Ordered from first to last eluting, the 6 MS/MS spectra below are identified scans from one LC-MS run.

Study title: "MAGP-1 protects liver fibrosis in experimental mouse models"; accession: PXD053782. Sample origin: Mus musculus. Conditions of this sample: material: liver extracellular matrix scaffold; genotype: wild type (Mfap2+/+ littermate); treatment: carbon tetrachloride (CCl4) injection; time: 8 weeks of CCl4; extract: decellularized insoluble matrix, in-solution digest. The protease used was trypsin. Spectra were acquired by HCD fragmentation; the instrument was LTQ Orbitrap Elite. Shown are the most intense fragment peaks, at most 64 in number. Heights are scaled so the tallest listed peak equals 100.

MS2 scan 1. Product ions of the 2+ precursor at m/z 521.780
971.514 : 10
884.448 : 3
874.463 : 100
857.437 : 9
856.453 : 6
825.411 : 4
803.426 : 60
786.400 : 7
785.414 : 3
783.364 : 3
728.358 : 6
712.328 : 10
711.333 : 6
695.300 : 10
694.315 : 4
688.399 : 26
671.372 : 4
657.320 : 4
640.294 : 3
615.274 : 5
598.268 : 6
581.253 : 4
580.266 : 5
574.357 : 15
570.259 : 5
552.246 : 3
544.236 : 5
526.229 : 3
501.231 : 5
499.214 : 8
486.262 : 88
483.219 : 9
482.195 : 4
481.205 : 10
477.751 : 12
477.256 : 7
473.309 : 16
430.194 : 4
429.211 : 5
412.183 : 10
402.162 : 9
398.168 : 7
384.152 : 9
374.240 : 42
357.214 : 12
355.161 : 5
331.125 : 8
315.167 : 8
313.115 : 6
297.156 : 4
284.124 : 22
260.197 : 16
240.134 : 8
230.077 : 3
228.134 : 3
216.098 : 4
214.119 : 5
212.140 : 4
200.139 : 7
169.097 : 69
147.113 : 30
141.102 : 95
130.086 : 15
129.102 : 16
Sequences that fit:
* APNSQDGILK | fairly high, 90%
Fragment annotation:
971.514 : 10 <y9>
884.448 : 3 <?>
874.463 : 100 <y8>
857.437 : 9 <y8-NH3>
856.453 : 6 <y8-H2O>
825.411 : 4 <?>
803.426 : 60 <?>
786.400 : 7 <?>
785.414 : 3 <?>
783.364 : 3 <b8>
728.358 : 6 <?>
712.328 : 10 <?>
711.333 : 6 <?>
695.300 : 10 <?>
694.315 : 4 <?>
688.399 : 26 <?>
671.372 : 4 <?>
657.320 : 4 <?>
640.294 : 3 <?>
615.274 : 5 <?>
598.268 : 6 <?>
581.253 : 4 <?>
580.266 : 5 <?>
574.357 : 15 <?>
570.259 : 5 <?>
552.246 : 3 <?>
544.236 : 5 <?>
526.229 : 3 <?>
501.231 : 5 <?>
499.214 : 8 <?>
486.262 : 88 <y9++>
483.219 : 9 <?>
482.195 : 4 <?>
481.205 : 10 <b5-NH3>
477.751 : 12 <y9-NH3++>
477.256 : 7 <y9-H2O++>
473.309 : 16 <?>
430.194 : 4 <?>
429.211 : 5 <?>
412.183 : 10 <?>
402.162 : 9 <?>
398.168 : 7 <?>
384.152 : 9 <?>
374.240 : 42 <?>
357.214 : 12 <?>
355.161 : 5 <?>
331.125 : 8 <internal SQD>
315.167 : 8 <?>
313.115 : 6 <internal SQD-H2O>
297.156 : 4 <?>
284.124 : 22 <?>
260.197 : 16 <y2>
240.134 : 8 <?>
230.077 : 3 <?>
228.134 : 3 <?>
216.098 : 4 <internal SQ>
214.119 : 5 <?>
212.140 : 4 <?>
200.139 : 7 <?>
169.097 : 69 <b2>
147.113 : 30 <y1>
141.102 : 95 <a2>
130.086 : 15 <y1-NH3>
129.102 : 16 <y1-H2O>

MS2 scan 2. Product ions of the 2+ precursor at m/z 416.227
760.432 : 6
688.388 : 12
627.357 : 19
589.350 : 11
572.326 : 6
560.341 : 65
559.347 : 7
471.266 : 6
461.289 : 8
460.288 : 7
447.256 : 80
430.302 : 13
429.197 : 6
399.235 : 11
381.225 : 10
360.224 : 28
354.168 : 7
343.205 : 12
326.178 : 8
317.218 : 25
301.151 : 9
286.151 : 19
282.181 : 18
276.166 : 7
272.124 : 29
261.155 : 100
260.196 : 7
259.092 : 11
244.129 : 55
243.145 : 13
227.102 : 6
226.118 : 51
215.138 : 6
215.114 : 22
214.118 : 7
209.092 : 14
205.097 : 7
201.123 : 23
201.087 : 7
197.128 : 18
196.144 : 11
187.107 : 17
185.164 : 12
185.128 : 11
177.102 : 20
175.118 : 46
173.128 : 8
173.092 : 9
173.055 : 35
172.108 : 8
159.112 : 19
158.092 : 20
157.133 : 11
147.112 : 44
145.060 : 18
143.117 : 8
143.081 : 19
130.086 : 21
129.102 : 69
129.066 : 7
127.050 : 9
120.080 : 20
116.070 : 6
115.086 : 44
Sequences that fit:
* GFGVQPAR | fairly high, 90%
Fragment annotation:
760.432 : 6 <?>
688.388 : 12 <?>
627.357 : 19 <y6>
589.350 : 11 <?>
572.326 : 6 <?>
560.341 : 65 <?>
559.347 : 7 <?>
471.266 : 6 <y4>
461.289 : 8 <?>
460.288 : 7 <?>
447.256 : 80 <?>
430.302 : 13 <?>
429.197 : 6 <?>
399.235 : 11 <?>
381.225 : 10 <?>
360.224 : 28 <?>
354.168 : 7 <?>
343.205 : 12 <y3>
326.178 : 8 <y3-NH3>
317.218 : 25 <?>
301.151 : 9 <?>
286.151 : 19 <?>
282.181 : 18 <?>
276.166 : 7 <?>
272.124 : 29 <?>
261.155 : 100 <?>
260.196 : 7 <?>
259.092 : 11 <?>
244.129 : 55 <?>
243.145 : 13 <?>
227.102 : 6 <?>
226.118 : 51 <?>
215.138 : 6 <?>
215.114 : 22 <?>
214.118 : 7 <?>
209.092 : 14 <?>
205.097 : 7 <b2>
201.123 : 23 <?>
201.087 : 7 <?>
197.128 : 18 <?>
196.144 : 11 <?>
187.107 : 17 <?>
185.164 : 12 <?>
185.128 : 11 <?>
177.102 : 20 <a2>
175.118 : 46 <y1>
173.128 : 8 <?>
173.092 : 9 <?>
173.055 : 35 <?>
172.108 : 8 <?>
159.112 : 19 <?>
158.092 : 20 <y1-NH3>
157.133 : 11 <?>
147.112 : 44 <?>
145.060 : 18 <?>
143.117 : 8 <?>
143.081 : 19 <?>
130.086 : 21 <?>
129.102 : 69 <?>
129.066 : 7 <?>
127.050 : 9 <?>
120.080 : 20 <immonium F>
116.070 : 6 <?>
115.086 : 44 <?>
Looks chimeric with: AAEEIGIK, 2+, precursor 415.73. Ions: 143.08 [b2] | 147.11 [y1] | 260.20 [y2] | 272.12 [b3] | 317.22 [y3] | 430.30 [y4] | 559.35 [y5] | 688.39 [y6]

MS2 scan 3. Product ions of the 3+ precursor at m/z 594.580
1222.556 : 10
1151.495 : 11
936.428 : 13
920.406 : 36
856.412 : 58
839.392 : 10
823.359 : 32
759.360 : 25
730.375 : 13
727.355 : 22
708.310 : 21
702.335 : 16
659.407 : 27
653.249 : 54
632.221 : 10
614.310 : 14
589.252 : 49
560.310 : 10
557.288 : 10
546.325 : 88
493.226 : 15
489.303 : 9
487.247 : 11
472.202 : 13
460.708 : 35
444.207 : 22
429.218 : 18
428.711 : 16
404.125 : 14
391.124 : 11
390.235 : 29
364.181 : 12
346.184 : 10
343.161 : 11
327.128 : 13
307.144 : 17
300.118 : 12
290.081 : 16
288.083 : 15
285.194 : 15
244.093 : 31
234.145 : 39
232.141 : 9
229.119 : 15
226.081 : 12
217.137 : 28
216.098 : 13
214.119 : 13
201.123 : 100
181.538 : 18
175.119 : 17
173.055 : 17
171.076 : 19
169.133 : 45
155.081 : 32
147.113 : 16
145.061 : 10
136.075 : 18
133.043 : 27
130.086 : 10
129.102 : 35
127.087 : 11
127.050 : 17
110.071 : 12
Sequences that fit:
* DINEC[Carbamidomethyl]ETPGIC[Carbamidomethyl]M[Oxidation]NGR | high, 99%
Fragment annotation:
1222.556 : 10 <?>
1151.495 : 11 <?>
936.428 : 13 <?>
920.406 : 36 <y8>
856.412 : 58 <y8-CH4SO>
839.392 : 10 <?>
823.359 : 32 <y7>
759.360 : 25 <y7-CH4SO>
730.375 : 13 <?>
727.355 : 22 <?>
708.310 : 21 <?>
702.335 : 16 <y6-CH4SO>
659.407 : 27 <?>
653.249 : 54 <y5>
632.221 : 10 <?>
614.310 : 14 <?>
589.252 : 49 <y5-CH4SO>
560.310 : 10 <?>
557.288 : 10 <?>
546.325 : 88 <?>
493.226 : 15 <?>
489.303 : 9 <?>
487.247 : 11 <?>
472.202 : 13 <b4>
460.708 : 35 <y8++>
444.207 : 22 <a4>
429.218 : 18 <y4-CH4SO>
428.711 : 16 <y8-CH4SO++>
404.125 : 14 <internal NEC[Carbamidomethyl]>
391.124 : 11 <?>
390.235 : 29 <?>
364.181 : 12 <?>
346.184 : 10 <y3>
343.161 : 11 <b3>
327.128 : 13 <y5++>
307.144 : 17 <?>
300.118 : 12 <?>
290.081 : 16 <?>
288.083 : 15 <?>
285.194 : 15 <?>
244.093 : 31 <?>
234.145 : 39 <?>
232.141 : 9 <y2>
229.119 : 15 <b2>
226.081 : 12 <?>
217.137 : 28 <?>
216.098 : 13 <?>
214.119 : 13 <?>
201.123 : 100 <a2>
181.538 : 18 <?>
175.119 : 17 <y1>
173.055 : 17 <?>
171.076 : 19 <?>
169.133 : 45 <?>
155.081 : 32 <?>
147.113 : 16 <?>
145.061 : 10 <?>
136.075 : 18 <?>
133.043 : 27 <immonium C(cam)>
130.086 : 10 <?>
129.102 : 35 <?>
127.087 : 11 <?>
127.050 : 17 <?>
110.071 : 12 <?>

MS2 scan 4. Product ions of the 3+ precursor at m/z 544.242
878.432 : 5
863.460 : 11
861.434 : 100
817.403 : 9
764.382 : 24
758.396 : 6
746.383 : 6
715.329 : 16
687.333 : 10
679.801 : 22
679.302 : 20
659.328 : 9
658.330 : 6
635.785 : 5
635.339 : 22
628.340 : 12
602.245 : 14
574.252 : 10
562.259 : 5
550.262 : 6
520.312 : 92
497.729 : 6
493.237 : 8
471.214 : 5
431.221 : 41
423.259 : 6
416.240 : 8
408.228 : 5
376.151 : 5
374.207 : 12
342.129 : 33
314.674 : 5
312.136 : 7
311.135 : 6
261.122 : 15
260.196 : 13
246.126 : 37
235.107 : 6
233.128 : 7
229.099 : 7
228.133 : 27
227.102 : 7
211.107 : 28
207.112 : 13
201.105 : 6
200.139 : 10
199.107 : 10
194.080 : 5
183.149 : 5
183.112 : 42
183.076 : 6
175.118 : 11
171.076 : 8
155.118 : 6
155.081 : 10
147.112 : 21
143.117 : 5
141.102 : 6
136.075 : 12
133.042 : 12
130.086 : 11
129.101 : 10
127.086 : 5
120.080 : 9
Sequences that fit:
* C[Carbamidomethyl]LSFEC[Carbamidomethyl]PENYRR | fairly high, 90%
Fragment annotation:
878.432 : 5 <?>
863.460 : 11 <?>
861.434 : 100 <?>
817.403 : 9 <y6-NH3>
764.382 : 24 <?>
758.396 : 6 <?>
746.383 : 6 <?>
715.329 : 16 <?>
687.333 : 10 <?>
679.801 : 22 <y10++ iso1>
679.302 : 20 <y10++>
659.328 : 9 <?>
658.330 : 6 <?>
635.785 : 5 <y9++>
635.339 : 22 <?>
628.340 : 12 <?>
602.245 : 14 <?>
574.252 : 10 <?>
562.259 : 5 <?>
550.262 : 6 <?>
520.312 : 92 <?>
497.729 : 6 <y7++>
493.237 : 8 <?>
471.214 : 5 <?>
431.221 : 41 <?>
423.259 : 6 <?>
416.240 : 8 <?>
408.228 : 5 <?>
376.151 : 5 <?>
374.207 : 12 <?>
342.129 : 33 <?>
314.674 : 5 <?>
312.136 : 7 <?>
311.135 : 6 <?>
261.122 : 15 <?>
260.196 : 13 <?>
246.126 : 37 <a2>
235.107 : 6 <?>
233.128 : 7 <?>
229.099 : 7 <?>
228.133 : 27 <?>
227.102 : 7 <?>
211.107 : 28 <?>
207.112 : 13 <?>
201.105 : 6 <?>
200.139 : 10 <?>
199.107 : 10 <?>
194.080 : 5 <?>
183.149 : 5 <?>
183.112 : 42 <?>
183.076 : 6 <?>
175.118 : 11 <y1>
171.076 : 8 <?>
155.118 : 6 <?>
155.081 : 10 <?>
147.112 : 21 <?>
143.117 : 5 <?>
141.102 : 6 <?>
136.075 : 12 <immonium Y>
133.042 : 12 <a1>
130.086 : 11 <?>
129.101 : 10 <?>
127.086 : 5 <?>
120.080 : 9 <immonium F>
Looks chimeric with: LNPEDPYLK, 2+, precursor 544.78. Ions: 147.11 [y1] | 228.13 [b2] | 260.20 [y2] | 423.26 [y3] | 520.31 [y4] | 635.34 [y5] | 764.38 [y6] | 861.43 [y7]

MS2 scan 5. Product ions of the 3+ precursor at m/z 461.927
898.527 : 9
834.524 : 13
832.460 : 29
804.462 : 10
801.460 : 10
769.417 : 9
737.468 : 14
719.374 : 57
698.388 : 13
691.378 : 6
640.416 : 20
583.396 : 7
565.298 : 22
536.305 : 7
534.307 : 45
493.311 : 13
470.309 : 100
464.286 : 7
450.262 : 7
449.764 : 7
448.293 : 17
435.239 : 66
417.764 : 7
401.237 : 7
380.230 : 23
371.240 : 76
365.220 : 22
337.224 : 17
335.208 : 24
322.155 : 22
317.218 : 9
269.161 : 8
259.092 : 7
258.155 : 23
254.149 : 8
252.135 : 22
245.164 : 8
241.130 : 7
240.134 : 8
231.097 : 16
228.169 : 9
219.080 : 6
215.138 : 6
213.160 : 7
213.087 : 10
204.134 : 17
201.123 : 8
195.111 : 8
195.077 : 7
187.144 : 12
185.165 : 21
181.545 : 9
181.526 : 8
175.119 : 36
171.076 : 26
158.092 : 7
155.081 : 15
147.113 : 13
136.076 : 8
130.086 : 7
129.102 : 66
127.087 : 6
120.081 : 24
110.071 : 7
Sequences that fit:
* EEVKPPGIVIM[Oxidation]R | high, 99%
Fragment annotation:
898.527 : 9 <y8>
834.524 : 13 <y8-CH4SO>
832.460 : 29 <b8-H2O>
804.462 : 10 <?>
801.460 : 10 <y7>
769.417 : 9 <?>
737.468 : 14 <y7-CH4SO>
719.374 : 57 <b7-H2O>
698.388 : 13 <?>
691.378 : 6 <?>
640.416 : 20 <y6-CH4SO>
583.396 : 7 <y5-CH4SO>
565.298 : 22 <b5-H2O>
536.305 : 7 <?>
534.307 : 45 <y4>
493.311 : 13 <?>
470.309 : 100 <y4-CH4SO>
464.286 : 7 <internal PPGIV>
450.262 : 7 <y8++ iso1>
449.764 : 7 <y8++>
448.293 : 17 <?>
435.239 : 66 <y3>
417.764 : 7 <y8-CH4SO++>
401.237 : 7 <y7++>
380.230 : 23 <internal KPPG>
371.240 : 76 <y3-CH4SO>
365.220 : 22 <internal PPGI>
337.224 : 17 <?>
335.208 : 24 <?>
322.155 : 22 <y2>
317.218 : 9 <?>
269.161 : 8 <?>
259.092 : 7 <b2>
258.155 : 23 <y2-CH4SO>
254.149 : 8 <?>
252.135 : 22 <internal PPG>
245.164 : 8 <?>
241.130 : 7 <?>
240.134 : 8 <?>
231.097 : 16 <a2>
228.169 : 9 <?>
219.080 : 6 <?>
215.138 : 6 <?>
213.160 : 7 <?>
213.087 : 10 <?>
204.134 : 17 <?>
201.123 : 8 <?>
195.111 : 8 <?>
195.077 : 7 <?>
187.144 : 12 <?>
185.165 : 21 <?>
181.545 : 9 <?>
181.526 : 8 <?>
175.119 : 36 <y1>
171.076 : 26 <?>
158.092 : 7 <y1-NH3>
155.081 : 15 <?>
147.113 : 13 <?>
136.076 : 8 <?>
130.086 : 7 <?>
129.102 : 66 <?>
127.087 : 6 <?>
120.081 : 24 <?>
110.071 : 7 <?>

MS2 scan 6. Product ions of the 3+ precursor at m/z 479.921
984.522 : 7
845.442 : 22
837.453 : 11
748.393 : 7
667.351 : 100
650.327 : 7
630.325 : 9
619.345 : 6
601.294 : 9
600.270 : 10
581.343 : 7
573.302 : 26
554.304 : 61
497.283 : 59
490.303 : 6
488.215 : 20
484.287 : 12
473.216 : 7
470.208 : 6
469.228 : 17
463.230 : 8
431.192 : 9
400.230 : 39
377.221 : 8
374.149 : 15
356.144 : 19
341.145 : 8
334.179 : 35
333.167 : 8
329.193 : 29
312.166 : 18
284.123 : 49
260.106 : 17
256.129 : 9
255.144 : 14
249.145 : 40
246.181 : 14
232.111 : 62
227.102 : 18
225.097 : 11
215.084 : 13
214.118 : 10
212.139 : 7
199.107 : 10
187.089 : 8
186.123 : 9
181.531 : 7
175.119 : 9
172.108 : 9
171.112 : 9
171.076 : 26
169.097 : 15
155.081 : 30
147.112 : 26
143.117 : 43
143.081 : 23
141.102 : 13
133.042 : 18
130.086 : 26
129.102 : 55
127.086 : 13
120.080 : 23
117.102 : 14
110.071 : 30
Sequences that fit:
* WSTAPGLVEPQPR | fairly high, 90%
Fragment annotation:
984.522 : 7 <?>
845.442 : 22 <?>
837.453 : 11 <?>
748.393 : 7 <?>
667.351 : 100 <?>
650.327 : 7 <?>
630.325 : 9 <?>
619.345 : 6 <?>
601.294 : 9 <?>
600.270 : 10 <?>
581.343 : 7 <?>
573.302 : 26 <?>
554.304 : 61 <?>
497.283 : 59 <y4>
490.303 : 6 <?>
488.215 : 20 <?>
484.287 : 12 <?>
473.216 : 7 <?>
470.208 : 6 <?>
469.228 : 17 <?>
463.230 : 8 <?>
431.192 : 9 <?>
400.230 : 39 <y3>
377.221 : 8 <?>
374.149 : 15 <?>
356.144 : 19 <?>
341.145 : 8 <?>
334.179 : 35 <?>
333.167 : 8 <?>
329.193 : 29 <?>
312.166 : 18 <?>
284.123 : 49 <?>
260.106 : 17 <?>
256.129 : 9 <?>
255.144 : 14 <y2-NH3>
249.145 : 40 <y4++>
246.181 : 14 <?>
232.111 : 62 <?>
227.102 : 18 <?>
225.097 : 11 <?>
215.084 : 13 <?>
214.118 : 10 <?>
212.139 : 7 <?>
199.107 : 10 <?>
187.089 : 8 <?>
186.123 : 9 <?>
181.531 : 7 <?>
175.119 : 9 <y1>
172.108 : 9 <?>
171.112 : 9 <?>
171.076 : 26 <?>
169.097 : 15 <?>
155.081 : 30 <?>
147.112 : 26 <?>
143.117 : 43 <?>
143.081 : 23 <?>
141.102 : 13 <?>
133.042 : 18 <?>
130.086 : 26 <?>
129.102 : 55 <?>
127.086 : 13 <?>
120.080 : 23 <?>
117.102 : 14 <?>
110.071 : 30 <?>
Looks chimeric with: VC[Carbamidomethyl]VNVHSFKPEELMVK, 4+, precursor 479.75. Ions: 147.11 [y1] | 246.18 [y2] | 260.11 [b2] | 377.22 [y3] | 473.22 [b4] | 490.30 [y4] | 619.35 [y5] | 748.39 [y6] | 845.44 [y7]